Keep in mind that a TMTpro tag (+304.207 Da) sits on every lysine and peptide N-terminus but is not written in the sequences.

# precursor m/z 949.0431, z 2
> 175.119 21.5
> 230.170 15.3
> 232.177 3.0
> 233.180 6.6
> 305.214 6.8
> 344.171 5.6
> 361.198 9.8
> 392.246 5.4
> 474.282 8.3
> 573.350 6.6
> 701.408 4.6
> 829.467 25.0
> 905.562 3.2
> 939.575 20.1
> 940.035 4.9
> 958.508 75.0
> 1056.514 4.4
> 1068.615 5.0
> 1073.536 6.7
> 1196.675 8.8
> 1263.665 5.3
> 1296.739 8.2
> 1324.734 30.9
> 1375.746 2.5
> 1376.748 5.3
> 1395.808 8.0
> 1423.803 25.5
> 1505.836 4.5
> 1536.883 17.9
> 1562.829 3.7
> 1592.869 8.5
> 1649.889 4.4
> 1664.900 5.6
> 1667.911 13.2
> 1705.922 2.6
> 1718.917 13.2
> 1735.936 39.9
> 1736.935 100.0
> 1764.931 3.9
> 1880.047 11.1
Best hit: SKDEQQVIWR - 0.99
PTMs: only the fixed ones; Precursor mass error: +0.1 ppm; Bond coverage: 9 of 9; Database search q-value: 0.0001; Organism: Mus musculus
Marked peaks: 175.119: y1 | 305.214: whole tag | 344.171: y2-NH3 | 361.198: y2 | 392.246: b1 | 474.282: y3 | 573.350: y4 | 701.408: y5 | 829.467: y6 | 939.575: b3 | 940.035: p-H2O++ | 958.508: y7 | 1056.514: y8-NH3 | 1068.615: b4 | 1073.536: y8 | 1196.675: b5 | 1296.739: a6 | 1324.734: b6 | 1395.808: a7 | 1423.803: b7 | 1505.836: y9 | 1536.883: b8

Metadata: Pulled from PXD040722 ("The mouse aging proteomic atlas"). The sample material stems from Mus musculus. Peptides were produced with trypsin as the protease. Spectrometer: Orbitrap Fusion Lumos.